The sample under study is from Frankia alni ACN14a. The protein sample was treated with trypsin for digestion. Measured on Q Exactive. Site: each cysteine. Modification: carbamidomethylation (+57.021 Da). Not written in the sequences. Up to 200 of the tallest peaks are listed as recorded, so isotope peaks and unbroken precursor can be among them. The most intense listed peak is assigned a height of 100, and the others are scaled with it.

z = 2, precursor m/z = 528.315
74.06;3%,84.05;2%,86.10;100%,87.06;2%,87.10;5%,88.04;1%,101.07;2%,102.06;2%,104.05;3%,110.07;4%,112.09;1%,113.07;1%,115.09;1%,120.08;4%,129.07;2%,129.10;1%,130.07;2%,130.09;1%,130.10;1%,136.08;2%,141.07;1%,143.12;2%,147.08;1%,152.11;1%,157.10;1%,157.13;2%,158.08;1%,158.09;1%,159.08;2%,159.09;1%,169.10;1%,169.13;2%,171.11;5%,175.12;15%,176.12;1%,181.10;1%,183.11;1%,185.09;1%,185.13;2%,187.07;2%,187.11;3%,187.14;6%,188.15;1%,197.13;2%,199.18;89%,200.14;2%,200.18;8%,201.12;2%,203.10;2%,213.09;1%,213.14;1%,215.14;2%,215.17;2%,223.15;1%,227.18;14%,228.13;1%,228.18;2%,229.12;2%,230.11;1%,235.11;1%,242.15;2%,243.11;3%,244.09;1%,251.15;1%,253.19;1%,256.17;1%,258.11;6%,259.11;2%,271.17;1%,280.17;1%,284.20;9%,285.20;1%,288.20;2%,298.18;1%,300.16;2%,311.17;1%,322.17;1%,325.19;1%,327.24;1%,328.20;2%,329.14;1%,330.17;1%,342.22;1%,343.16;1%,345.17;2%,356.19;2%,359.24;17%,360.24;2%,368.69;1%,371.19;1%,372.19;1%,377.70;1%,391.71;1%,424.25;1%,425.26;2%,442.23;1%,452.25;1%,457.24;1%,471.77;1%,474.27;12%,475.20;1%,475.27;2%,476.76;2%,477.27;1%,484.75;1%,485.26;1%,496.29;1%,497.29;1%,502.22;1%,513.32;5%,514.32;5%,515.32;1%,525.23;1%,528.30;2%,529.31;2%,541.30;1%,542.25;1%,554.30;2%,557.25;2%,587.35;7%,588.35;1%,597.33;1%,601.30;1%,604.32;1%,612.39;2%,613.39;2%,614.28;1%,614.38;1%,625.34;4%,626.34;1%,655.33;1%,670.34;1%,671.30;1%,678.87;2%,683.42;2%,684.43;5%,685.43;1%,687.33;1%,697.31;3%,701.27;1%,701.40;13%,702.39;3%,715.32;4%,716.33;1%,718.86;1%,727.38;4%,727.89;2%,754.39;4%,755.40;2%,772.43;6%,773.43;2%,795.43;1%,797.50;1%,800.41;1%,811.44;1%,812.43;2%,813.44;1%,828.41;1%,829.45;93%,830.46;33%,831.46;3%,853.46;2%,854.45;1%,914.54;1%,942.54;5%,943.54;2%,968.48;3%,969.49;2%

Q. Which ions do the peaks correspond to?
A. 175.12 y1 +R, 288.20 y2 +I, 359.24 y3 +A, 474.27 y4 +D, 587.35 y5 +I, 701.40 y6 +N, 772.43 y7 +A, 829.45 y8 +G, 942.54 y9 +I, 471.77 y9++, 227.18 b2 +LI, 284.20 b3 +G, 158.09 y1-NH3, 271.17 y2-NH3, 342.22 y3-NH3, 457.24 y4-NH3, 811.44 y8-H2O, 812.43 y8-NH3, 452.25 b5-NH3, 199.18 a2, 101.07 int GA-CO, 129.07 int GA, 143.12 int IG-CO, 157.13 int AI-CO, 159.08 int DA-CO, 171.11 int IG, 185.13 int AI, 187.07 int DA, 200.14 int NI-CO, 201.12 int ID-CO, 228.13 int NI, 229.12 int ID, 242.15 int IGA, 243.11 int GAN, 300.16 int IDA, 343.16 int NID, 356.19 int IGAN, 86.10 Imm-L/I, 87.06 Imm-N, 88.04 Imm-D, 112.09 Imm-R-NH3, 87.10 Imm-L/I 13C, 176.12 y1 13C, 200.18 a2 13C, 228.18 b2 13C, 285.20 b3 13C, 360.24 y3 13C, 475.27 y4 13C, 773.43 y7 13C, 813.44 y8-NH3 13C, 830.46 y8 13C, 831.46 y8 13C2, 943.54 y9 13C

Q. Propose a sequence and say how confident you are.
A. LIGANIDAIR (99%)

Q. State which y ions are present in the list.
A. y1, y2, y3, y4, y5, y6, y7, y8 and y9.

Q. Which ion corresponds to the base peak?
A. The ion Imm-L/I gives the peak at m/z 86.10; it corresponds to the immonium ion of leucine or isoleucine.

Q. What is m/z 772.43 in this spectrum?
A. What appears at m/z 772.43 is y7, namely the last 7 residues (ANIDAIR), charge 1+.